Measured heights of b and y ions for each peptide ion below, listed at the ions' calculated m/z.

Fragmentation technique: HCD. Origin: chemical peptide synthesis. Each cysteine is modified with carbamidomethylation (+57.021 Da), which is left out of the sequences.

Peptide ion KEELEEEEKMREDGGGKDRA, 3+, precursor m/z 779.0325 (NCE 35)
246.156 37 y2
258.145 15 b2
361.183 6 y3
387.187 11 b3
500.271 8 b4
530.760 7 y10^2+
596.280 3 y11^2+
629.314 4 b5
660.328 95 y12^2+
660.342 95 y7
716.343 7 b11^2+
724.849 27 y13^2+
758.357 8 b6
775.369 7 y8
780.864 3 b12^2+
789.370 39 y14^2+
838.378 18 b13^2+
853.892 52 y15^2+
887.399 5 b7
904.412 8 y9
918.413 77 y16^2+
974.955 73 y17^2+
1016.442 4 b8
1039.476 100 y18^2+
1045.471 5 b18^2+
1103.998 97 y19^2+

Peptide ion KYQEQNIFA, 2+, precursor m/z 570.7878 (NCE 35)
237.123 100 y2
275.137 3 b4^2+
292.166 9 b2
339.166 8 b5^2+
350.207 1 y3
396.188 16 b6^2+
420.224 15 b3
452.730 8 b7^2+
549.267 10 b4
677.325 16 b5
791.368 49 b6
904.452 26 b7
1051.521 1 b8

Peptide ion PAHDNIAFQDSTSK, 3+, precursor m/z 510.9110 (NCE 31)
147.113 9 y1
169.097 7 b2
211.095 1 b4^2+
234.145 9 y2
268.117 40 b5^2+
306.156 5 b3
324.659 42 b6^2+
333.159 5 y6^2+
335.193 8 y3
360.177 12 b7^2+
406.693 17 y7^2+
421.183 11 b4
422.225 20 y4
433.711 2 b8^2+
535.226 74 b5
537.251 52 y5
555.254 1 b10^2+
648.310 73 b6
649.294 19 b12^2+
665.310 55 y6
719.347 43 b7
812.378 100 y7
866.416 10 b8
883.416 37 y8

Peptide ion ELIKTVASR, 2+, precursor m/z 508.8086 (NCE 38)
175.119 15 y1
243.134 45 b2
262.151 5 y2
331.203 17 y6^2+
333.188 15 y3
356.218 1 b3
387.745 5 y7^2+
421.753 1 b8^2+
432.257 28 y4
444.287 3 y8^2+
484.313 1 b4
533.304 100 y5
585.361 1 b5
661.399 70 y6
774.483 27 y7
842.498 1 b8
887.567 1 y8

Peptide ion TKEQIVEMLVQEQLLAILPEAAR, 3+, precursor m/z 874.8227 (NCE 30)
175.119 5 y1
230.150 7 b2
272.148 3 y5^2+
317.193 7 y3
446.236 3 y4
543.289 96 y5
586.323 3 b10^2+
600.335 9 b5
650.352 5 b11^2+
656.373 61 y6
699.404 13 b6
714.874 8 b12^2+
769.457 76 y7
778.903 11 b13^2+
828.446 10 b7
835.445 11 b14^2+
840.494 100 y8
927.506 5 b16^2+
953.578 71 y9
959.487 15 b8
1066.662 21 y10
1072.571 16 b9
1171.639 15 b10
1194.720 8 y11
1299.698 6 b11
1323.763 7 y12

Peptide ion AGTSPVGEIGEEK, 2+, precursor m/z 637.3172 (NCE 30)
129.066 7 b2
147.113 25 y1
230.114 11 b3
276.155 10 y2
317.146 9 b4
462.219 18 y4
479.248 68 y9^2+
522.764 16 y10^2+
573.288 7 y11^2+
575.304 14 y5
704.346 8 y6
761.368 44 y7
860.436 18 y8
957.489 100 y9
1044.521 18 y10